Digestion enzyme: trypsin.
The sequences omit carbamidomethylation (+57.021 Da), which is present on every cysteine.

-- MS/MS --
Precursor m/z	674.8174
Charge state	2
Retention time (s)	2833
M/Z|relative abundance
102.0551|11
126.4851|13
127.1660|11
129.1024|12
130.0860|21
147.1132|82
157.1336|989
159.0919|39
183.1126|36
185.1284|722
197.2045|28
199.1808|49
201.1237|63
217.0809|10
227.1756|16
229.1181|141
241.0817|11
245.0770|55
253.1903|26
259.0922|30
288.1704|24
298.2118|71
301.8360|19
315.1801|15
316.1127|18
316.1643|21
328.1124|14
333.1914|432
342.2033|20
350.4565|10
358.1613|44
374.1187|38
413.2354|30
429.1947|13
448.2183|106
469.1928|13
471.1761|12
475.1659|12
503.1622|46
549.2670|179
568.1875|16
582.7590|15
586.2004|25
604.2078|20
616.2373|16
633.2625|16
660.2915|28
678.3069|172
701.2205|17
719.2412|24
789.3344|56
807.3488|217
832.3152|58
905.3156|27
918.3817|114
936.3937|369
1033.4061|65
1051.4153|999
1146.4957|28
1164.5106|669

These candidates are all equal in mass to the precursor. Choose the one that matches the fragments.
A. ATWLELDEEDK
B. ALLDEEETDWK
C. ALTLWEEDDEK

B, which is ALLDEEETDWK.

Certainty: firm, 99%
Labelled peaks:
| m/z | ion |
|---|---|
| 147.1132 | y1 |
| 333.1914 | y2 |
| 448.2183 | y3 |
| 549.2670 | y4 |
| 678.3069 | y5 |
| 807.3488 | y6 |
| 936.3937 | y7 |
| 1051.4153 | y8 |
| 1164.5106 | y9 |
| 582.7590 | y9(2+) |
| 185.1284 | b2 |
| 298.2118 | b3 |
| 413.2354 | b4 |
| 129.1024 | y1-H2O |
| 130.0860 | y1-NH3 |
| 315.1801 | y2-H2O |
| 316.1643 | y2-NH3 |
| 660.2915 | y5-H2O |
| 789.3344 | y6-H2O |
| 918.3817 | y7-H2O |
| 1033.4061 | y8-H2O |
| 1146.4957 | y9-H2O |
| 157.1336 | a2 |
| 199.1808 | LL-CO internal |
| 201.1237 | LD-CO internal |
| 217.0809 | TD internal |
| 227.1756 | LL internal |
| 229.1181 | LD internal |
| 241.0817 | EE-H2O internal |
| 245.0770 | DE internal |
| 259.0922 | EE internal |
| 342.2033 | LLD internal |
| 358.1613 | LDE internal |
| 374.1187 | DEE internal |
| 475.1659 | EETD internal |
| 503.1622 | DEEE internal |
| 102.0551 | imm(E) |
| 159.0919 | imm(W) |